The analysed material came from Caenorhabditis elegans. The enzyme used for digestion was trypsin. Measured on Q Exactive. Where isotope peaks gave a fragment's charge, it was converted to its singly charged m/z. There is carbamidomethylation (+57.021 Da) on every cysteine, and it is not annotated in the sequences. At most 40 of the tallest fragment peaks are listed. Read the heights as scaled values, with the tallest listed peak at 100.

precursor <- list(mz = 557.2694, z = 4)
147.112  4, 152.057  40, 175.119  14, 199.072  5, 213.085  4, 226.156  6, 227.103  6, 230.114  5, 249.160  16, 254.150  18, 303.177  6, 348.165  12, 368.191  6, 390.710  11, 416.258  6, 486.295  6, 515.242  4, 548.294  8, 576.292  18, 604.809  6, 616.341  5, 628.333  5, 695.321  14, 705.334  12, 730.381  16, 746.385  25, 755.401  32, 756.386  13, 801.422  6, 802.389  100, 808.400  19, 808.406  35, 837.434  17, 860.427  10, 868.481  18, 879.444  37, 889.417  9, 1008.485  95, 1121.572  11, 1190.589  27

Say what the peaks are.
y1 175.119 | internal PE 227.103 | y2 303.177 | b6²⁺ 348.165 | y3 416.258 | y4 576.292 | b11²⁺ 604.809 | b6 695.321 | y5 705.334 | y6 802.389 | b7 808.406 | b8 879.444 | y7 889.417 | b9 1008.485 | b10 1121.572 | b11-H2O 1190.589

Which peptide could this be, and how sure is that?
HRAESNLAELSESPECLQR
Conf.: 0.99

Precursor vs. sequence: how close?
That is an error of -0.4 ppm, since the calculated m/z is 557.2696.

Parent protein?
Exportin-7 (xpo-7, Q18476), residues 24 to 42.

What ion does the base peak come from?
m/z 802.389 corresponds to y6, i.e. the last 6 residues (PECLQR), charge 1+.